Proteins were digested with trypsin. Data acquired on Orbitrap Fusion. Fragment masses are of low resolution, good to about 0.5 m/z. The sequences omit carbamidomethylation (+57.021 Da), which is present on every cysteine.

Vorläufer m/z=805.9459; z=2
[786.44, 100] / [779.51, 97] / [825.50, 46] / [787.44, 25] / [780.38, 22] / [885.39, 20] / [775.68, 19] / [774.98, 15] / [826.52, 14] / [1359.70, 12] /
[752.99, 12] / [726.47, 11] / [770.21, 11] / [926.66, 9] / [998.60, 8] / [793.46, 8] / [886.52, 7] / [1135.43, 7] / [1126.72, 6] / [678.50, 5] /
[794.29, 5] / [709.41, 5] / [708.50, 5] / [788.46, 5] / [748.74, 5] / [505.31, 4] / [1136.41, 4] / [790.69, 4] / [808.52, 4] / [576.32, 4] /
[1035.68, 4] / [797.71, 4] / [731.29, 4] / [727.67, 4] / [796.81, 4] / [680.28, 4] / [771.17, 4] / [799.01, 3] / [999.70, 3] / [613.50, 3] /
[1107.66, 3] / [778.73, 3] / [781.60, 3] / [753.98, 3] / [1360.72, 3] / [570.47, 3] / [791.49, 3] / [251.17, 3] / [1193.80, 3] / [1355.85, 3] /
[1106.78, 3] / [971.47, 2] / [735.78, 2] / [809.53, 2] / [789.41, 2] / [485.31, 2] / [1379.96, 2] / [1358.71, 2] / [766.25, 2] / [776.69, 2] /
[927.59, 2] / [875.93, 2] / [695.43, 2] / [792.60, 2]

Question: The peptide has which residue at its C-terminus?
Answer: R, that is, arginine.

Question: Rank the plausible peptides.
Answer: GVVTQQLVPLASGEGR
Match confidence: near certain, 99%

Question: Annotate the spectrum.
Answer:
  485.31 b5
  505.31 y5
  576.32 y6
  613.50 b6
  678.50 y13++
  708.50 b7-H2O
  709.41 b7-NH3
  726.47 b7
  786.44 y8
  787.44 y8 isotope
  808.52 b8-NH3
  809.53 b8-NH3 isotope
  825.50 b8
  826.52 b8 isotope
  885.39 y9
  886.52 y9 isotope
  998.60 y10
  999.70 y10 isotope
  1035.68 b10
  1106.78 b11
  1126.72 y11
  1193.80 b12
  1355.85 y13

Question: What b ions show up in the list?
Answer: b5, b6, b7, b8, b10, b11 and b12.

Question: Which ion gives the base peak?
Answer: The peak at m/z 786.44 belongs to y8, i.e. the last 8 residues (PLASGEGR), charge 1+.